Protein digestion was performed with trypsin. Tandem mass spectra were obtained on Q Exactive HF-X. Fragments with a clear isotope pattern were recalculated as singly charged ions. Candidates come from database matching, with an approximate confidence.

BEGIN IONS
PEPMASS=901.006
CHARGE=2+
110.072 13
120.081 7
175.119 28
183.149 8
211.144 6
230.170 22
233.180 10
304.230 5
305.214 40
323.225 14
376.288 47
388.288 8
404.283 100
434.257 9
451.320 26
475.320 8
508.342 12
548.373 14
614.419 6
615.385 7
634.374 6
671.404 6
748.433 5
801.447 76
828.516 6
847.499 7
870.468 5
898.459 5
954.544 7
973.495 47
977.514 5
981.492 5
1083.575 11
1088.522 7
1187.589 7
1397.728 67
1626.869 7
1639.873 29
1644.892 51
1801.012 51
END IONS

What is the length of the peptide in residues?
Its length is 14 residues.

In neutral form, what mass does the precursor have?
1799.997 Da, the result of (m/z minus 1.00728) times 2.

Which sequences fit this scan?
#1 [TMTpro]-VPIVDGDGEVVLER | very strong, 99%

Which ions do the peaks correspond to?
y1 = 175.119 | y5 = 615.385 | y7 = 801.447 | y9 = 973.495 | y10 = 1088.522 | y11 = 1187.589 | y13 = 1397.728 | b1 = 404.283 | b3 = 614.419 | b5 = 828.516 | y8-H2O = 898.459 | a1 = 376.288 | parent = 1801.012 | PI-CO internal = 183.149 | PI internal = 211.144 | cleaved tag = 305.214